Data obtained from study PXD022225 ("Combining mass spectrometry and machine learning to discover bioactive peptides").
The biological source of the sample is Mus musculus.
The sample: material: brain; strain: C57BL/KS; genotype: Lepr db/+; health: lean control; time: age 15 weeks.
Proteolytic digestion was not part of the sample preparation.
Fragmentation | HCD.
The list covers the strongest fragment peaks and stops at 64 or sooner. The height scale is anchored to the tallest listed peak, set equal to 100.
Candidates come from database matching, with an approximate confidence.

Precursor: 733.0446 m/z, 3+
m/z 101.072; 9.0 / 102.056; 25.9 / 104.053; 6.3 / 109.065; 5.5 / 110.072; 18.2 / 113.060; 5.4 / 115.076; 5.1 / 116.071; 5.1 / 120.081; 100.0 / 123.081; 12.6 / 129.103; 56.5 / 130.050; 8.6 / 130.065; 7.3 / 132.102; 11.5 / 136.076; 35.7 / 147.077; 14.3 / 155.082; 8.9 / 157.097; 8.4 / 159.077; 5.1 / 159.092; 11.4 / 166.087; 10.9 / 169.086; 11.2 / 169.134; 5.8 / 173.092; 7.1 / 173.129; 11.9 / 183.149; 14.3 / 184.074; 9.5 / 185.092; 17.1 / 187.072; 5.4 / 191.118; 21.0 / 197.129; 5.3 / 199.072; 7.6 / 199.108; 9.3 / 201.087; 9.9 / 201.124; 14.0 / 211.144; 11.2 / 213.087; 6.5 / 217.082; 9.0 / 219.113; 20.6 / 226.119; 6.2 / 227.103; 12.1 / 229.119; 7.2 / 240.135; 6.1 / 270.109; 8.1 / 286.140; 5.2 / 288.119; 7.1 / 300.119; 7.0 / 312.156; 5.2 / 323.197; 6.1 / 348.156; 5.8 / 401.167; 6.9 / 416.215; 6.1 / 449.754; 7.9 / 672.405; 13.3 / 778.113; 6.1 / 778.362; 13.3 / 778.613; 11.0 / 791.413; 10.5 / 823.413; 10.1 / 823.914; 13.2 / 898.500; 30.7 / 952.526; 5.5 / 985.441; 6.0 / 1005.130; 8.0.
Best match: [Acetyl]-AATDLERVSNAEPEPRSLSL
Match confidence: 90%
Alternative assignments: none in contention
Modifications: acetylation on the N-terminus
Chemical formula: C92H153N27O35
Share of listed intensity explained: 18%
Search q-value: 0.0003
From protein: Septin-8 (Septin8, Q8CHH9)
Position in protein: 2-21
Organism: Mus musculus
Neutral mass: 2196.112 Da
Residues the ladder does not order: A1-A2, L5-E12, P13-E14, P15-S19
Ions assigned:
m/z 101.072; 9.0 (unassigned) / 102.056; 25.9 (immonium E) / 104.053; 6.3 (unassigned) / 109.065; 5.5 (unassigned) / 110.072; 18.2 (unassigned) / 113.060; 5.4 (unassigned) / 115.076; 5.1 (unassigned) / 116.071; 5.1 (unassigned) / 120.081; 100.0 (unassigned) / 123.081; 12.6 (unassigned) / 129.103; 56.5 (unassigned) / 130.050; 8.6 (unassigned) / 130.065; 7.3 (unassigned) / 132.102; 11.5 (y1) / 136.076; 35.7 (unassigned) / 147.077; 14.3 (unassigned) / 155.082; 8.9 (unassigned) / 157.097; 8.4 (a2) / 159.077; 5.1 (unassigned) / 159.092; 11.4 (unassigned) / 166.087; 10.9 (unassigned) / 169.086; 11.2 (unassigned) / 169.134; 5.8 (unassigned) / 173.092; 7.1 (unassigned) / 173.129; 11.9 (unassigned) / 183.149; 14.3 (unassigned) / 184.074; 9.5 (unassigned) / 185.092; 17.1 (b2) / 187.072; 5.4 (unassigned) / 191.118; 21.0 (unassigned) / 197.129; 5.3 (unassigned) / 199.072; 7.6 (unassigned) / 199.108; 9.3 (unassigned) / 201.087; 9.9 (unassigned) / 201.124; 14.0 (y2-H2O) / 211.144; 11.2 (unassigned) / 213.087; 6.5 (unassigned) / 217.082; 9.0 (unassigned) / 219.113; 20.6 (unassigned) / 226.119; 6.2 (unassigned) / 227.103; 12.1 (unassigned) / 229.119; 7.2 (unassigned) / 240.135; 6.1 (unassigned) / 270.109; 8.1 (unassigned) / 286.140; 5.2 (b3) / 288.119; 7.1 (unassigned) / 300.119; 7.0 (unassigned) / 312.156; 5.2 (unassigned) / 323.197; 6.1 (unassigned) / 348.156; 5.8 (unassigned) / 401.167; 6.9 (b4) / 416.215; 6.1 (unassigned) / 449.754; 7.9 (y8++) / 672.405; 13.3 (y6) / 778.113; 6.1 (unassigned) / 778.362; 13.3 (unassigned) / 778.613; 11.0 (unassigned) / 791.413; 10.5 (unassigned) / 823.413; 10.1 (unassigned) / 823.914; 13.2 (unassigned) / 898.500; 30.7 (y8) / 952.526; 5.5 (unassigned) / 985.441; 6.0 (unassigned) / 1005.130; 8.0 (unassigned).